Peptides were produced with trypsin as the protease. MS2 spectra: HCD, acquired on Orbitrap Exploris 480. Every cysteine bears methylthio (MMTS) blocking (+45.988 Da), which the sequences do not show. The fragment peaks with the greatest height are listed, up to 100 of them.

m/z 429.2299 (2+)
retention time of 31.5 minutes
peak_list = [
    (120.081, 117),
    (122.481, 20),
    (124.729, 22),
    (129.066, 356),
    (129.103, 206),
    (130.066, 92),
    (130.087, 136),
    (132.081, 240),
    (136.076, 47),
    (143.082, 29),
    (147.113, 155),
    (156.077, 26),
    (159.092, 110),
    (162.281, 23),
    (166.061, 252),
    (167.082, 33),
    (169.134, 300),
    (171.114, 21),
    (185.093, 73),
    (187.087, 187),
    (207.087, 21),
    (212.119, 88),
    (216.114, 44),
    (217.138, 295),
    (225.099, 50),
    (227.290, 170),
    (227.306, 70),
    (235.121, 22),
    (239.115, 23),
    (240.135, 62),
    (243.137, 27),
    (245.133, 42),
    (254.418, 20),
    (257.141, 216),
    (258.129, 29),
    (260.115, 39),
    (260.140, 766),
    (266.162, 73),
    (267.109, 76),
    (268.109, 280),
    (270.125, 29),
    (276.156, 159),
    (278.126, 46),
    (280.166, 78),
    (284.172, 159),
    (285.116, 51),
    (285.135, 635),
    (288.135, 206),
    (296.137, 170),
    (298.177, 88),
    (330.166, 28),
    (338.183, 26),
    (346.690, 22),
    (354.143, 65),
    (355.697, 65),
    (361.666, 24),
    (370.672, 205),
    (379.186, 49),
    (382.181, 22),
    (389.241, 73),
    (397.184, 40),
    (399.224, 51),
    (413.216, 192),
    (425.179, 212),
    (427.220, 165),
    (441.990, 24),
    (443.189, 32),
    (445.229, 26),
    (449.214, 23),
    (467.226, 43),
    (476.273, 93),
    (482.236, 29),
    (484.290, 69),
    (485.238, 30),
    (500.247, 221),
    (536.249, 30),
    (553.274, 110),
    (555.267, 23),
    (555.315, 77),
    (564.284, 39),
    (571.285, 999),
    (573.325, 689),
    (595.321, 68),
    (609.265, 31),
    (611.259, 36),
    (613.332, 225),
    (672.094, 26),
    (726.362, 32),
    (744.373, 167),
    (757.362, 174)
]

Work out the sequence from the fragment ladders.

The neutral mass is 856.445 Da for the 2+ precursor at m/z 429.2299.

y ions: C-terminus first, starting mass water plus a proton (19.018):
y1 147.113: +128.095 = K
y2 276.156: +129.043 = E
y3 389.241: +113.085 = L/I
y4 476.273: +87.032 = S
y5 573.325: +97.052 = P
The whole peptide (MH+) lies 284.13 above the last y ion, matching tentatively F + H, order unknown

These singly charged ions give only part of the sequence: <284.13>PSLEK. I and L are not distinguished.

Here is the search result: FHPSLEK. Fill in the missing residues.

284.13 = FH (calculated 284.127)
Calculated mass 856.444 Da; observed 856.445 Da.

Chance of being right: 99%
Ion assignments:
mz,ion
147.113,y1
276.156,y2
389.241,y3
476.273,y4
573.325,y5
355.697,y6 2+
285.135,b2
129.103,y1-H2O
130.087,y1-NH3
555.315,y5-H2O
346.690,y6-H2O 2+
257.141,a2
280.166,internal PSL-H2O
298.177,internal PSL
330.166,internal SLE
427.220,internal PSLE
120.081,Imm-F